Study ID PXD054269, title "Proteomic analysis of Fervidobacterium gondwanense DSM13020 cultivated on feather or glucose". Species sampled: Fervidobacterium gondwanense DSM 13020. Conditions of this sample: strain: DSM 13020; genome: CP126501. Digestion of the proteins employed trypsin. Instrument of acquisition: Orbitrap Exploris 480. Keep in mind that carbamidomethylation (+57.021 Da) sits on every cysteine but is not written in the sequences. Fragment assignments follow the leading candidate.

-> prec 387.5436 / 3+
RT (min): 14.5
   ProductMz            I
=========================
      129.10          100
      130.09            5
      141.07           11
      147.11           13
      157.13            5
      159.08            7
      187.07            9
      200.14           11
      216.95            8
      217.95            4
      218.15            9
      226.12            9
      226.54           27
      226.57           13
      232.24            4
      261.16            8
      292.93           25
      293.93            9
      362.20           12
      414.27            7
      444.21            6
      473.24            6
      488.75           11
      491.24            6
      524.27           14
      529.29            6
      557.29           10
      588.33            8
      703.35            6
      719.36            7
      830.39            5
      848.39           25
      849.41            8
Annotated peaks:
147.11 → y1
261.16 → y2
362.20 → y3
491.24 → y4
719.36 → y6
848.39 → y7
488.75 → y8++
524.27 → y9++
557.29 → b5
129.10 → y1-H2O
130.09 → y1-NH3
473.24 → y4-H2O
830.39 → y7-H2O
157.13 → a2
529.29 → a5
444.21 → int(AKED)
Ranked matches:
- IAKEDIETNK | 0.99
Modified residues: none
Elemental formula: C49H85N13O19
Calculated monoisotopic mass: 1159.6085 Da
Mass error: +0.4 ppm
Bonds covered: 9 of 9
Protein: Methylthioribose-1-phosphate isomerase (mtnA, A0A1M7RUE6)
Residues: 130-139
Species: Fervidobacterium gondwanense
Neutral mass: 1159.609 Da